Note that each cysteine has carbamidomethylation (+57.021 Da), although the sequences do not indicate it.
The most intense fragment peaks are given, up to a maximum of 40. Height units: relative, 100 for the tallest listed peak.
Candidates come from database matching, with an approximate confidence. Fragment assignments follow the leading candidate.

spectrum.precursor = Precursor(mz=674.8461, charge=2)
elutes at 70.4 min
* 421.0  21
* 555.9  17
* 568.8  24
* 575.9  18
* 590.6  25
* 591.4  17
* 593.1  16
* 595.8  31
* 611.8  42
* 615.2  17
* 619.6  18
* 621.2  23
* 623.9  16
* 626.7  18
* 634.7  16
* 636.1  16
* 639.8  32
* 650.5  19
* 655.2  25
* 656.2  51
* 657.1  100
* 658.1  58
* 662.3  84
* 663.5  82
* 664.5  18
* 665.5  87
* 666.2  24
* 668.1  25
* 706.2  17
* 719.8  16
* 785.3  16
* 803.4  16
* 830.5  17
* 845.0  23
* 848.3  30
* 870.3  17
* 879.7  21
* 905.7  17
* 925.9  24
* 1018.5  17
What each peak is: 706.2: y6 | 848.3: y8 +AA | 830.5: y8-H2O | 1018.5: b11 or y10 | 665.5: p-H2O²⁺
Best candidate: DSGAGLAADFLVGR
Estimated confidence: 90%
Close rivals: none close
Elemental formula: C58H93N17O20 | Monoisotopic mass: 1347.6783 Da | Precursor error: -0.5 ppm | Share of listed intensity explained: 14% | Cleavages seen: 2 of 13 | Observed mass: 1347.678 Da | Order not fixed by the main ion series: D1-L6, D9-R14

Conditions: Proteins were digested with trypsin. Fragmentation: CID. The fragment scans are low resolution (about ±0.5 m/z).